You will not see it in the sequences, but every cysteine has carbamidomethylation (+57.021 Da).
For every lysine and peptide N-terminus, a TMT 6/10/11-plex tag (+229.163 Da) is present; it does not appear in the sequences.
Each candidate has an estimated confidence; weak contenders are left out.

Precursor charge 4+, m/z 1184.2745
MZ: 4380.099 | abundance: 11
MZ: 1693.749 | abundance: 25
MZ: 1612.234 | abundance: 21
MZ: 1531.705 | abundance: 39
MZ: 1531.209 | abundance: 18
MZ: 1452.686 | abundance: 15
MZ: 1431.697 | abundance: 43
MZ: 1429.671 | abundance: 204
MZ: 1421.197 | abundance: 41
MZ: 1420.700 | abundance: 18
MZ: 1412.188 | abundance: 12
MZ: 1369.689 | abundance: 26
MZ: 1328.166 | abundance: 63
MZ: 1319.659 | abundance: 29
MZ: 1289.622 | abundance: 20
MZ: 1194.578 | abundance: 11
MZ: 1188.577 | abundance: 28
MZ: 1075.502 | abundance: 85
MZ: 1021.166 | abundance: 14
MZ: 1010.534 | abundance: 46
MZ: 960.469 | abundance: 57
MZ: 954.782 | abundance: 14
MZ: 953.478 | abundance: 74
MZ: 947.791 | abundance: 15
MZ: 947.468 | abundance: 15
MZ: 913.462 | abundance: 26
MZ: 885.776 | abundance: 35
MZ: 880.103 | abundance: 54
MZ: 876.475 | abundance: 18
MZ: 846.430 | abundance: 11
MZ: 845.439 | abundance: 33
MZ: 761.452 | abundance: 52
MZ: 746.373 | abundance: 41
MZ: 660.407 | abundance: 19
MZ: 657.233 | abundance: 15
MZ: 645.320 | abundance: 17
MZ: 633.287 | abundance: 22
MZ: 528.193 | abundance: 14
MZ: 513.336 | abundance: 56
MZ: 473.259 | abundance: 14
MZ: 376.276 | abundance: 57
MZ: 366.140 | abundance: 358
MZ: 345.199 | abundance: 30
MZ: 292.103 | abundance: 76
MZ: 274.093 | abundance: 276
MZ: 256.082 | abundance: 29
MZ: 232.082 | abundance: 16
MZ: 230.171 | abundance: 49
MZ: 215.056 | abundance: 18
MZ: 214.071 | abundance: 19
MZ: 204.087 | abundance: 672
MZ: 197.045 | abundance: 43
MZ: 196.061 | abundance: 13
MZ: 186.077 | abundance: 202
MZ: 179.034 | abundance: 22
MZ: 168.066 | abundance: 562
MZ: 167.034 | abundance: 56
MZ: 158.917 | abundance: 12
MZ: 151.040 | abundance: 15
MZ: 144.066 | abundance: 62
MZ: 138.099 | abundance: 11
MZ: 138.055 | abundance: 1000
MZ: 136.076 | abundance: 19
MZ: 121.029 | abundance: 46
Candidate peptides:
1) DQCIVDDITYNVNDTFHK, glycosylated (about 2077 Da of glycan, composition uncertain), taking the precursor as the M+2 isotope peak - 90%
Ions assigned: Imm-Y = 136.076; oxonium HexNAc fragment = 138.055; oxonium HexNAc fragment = 144.066; oxonium HexNAc-2H2O = 168.066; oxonium HexNAc-H2O = 186.077; oxonium HexNAc = 204.087; intact tag = 230.171; b1 = 345.199; oxonium HexHexNAc = 366.140; y1 = 376.276; b2 = 473.259; y2 = 513.336; oxonium Hex2HexNAc = 528.193; b3 = 633.287; y3 = 660.407; b4 = 746.373; y4 = 761.452; b5 = 845.439; y5 = 876.475; Y0^3 = 885.776; Y1^3 = 953.478; b6 = 960.469; Y2^3 = 1021.166; b7 = 1075.502; b8 = 1188.577; b9 = 1289.622; Y0^2 = 1328.166; b10 = 1452.686

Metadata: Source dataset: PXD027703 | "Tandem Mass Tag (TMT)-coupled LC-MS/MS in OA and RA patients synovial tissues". Origin (species): Homo sapiens. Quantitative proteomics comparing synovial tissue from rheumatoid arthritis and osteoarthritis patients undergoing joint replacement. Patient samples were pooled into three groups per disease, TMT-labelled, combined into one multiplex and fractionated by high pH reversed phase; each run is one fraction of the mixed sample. Recorded for this sample: run type: fraction series; material: synovial tissue; mixed groups: rheumatoid arthritis pools and osteoarthritis pools; extract: high pH reversed-phase peptide fraction. Protease: trypsin. Fragmentation was carried out by HCD, with Q Exactive as the instrument.